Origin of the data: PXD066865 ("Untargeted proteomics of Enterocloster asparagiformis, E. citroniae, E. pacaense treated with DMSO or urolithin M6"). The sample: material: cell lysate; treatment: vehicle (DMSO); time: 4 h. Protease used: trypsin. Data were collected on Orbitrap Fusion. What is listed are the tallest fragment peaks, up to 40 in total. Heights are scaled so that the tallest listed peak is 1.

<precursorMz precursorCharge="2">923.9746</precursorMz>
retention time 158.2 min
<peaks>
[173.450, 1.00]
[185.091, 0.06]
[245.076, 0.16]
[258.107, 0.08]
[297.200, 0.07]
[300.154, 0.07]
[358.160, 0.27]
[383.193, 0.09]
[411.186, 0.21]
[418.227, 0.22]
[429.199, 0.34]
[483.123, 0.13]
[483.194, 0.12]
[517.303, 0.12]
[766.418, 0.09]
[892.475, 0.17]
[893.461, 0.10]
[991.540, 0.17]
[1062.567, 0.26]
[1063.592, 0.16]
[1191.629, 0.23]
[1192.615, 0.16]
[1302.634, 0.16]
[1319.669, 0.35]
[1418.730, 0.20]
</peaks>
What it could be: {"EDLAVQEAVDFLVAEAK": "99%"}
Modifications: none | Precursor mass error: -0.7 ppm | Share of listed intensity explained: 60% | Backbone bonds with an ion: 10 of 16
Fragment annotation: 1319.669 y12+, 429.199 b4+, 358.160 b3+, 1062.567 y10+, 1191.629 y11+, 418.227 y4+, 411.186 b4-H2O+, 1418.730 y13+, 991.540 y9+, 892.475 y8+, 245.076 b2+, 1302.634 y12-NH3+, 517.303 y5+, 258.107 internal QE, 300.154 internal DLA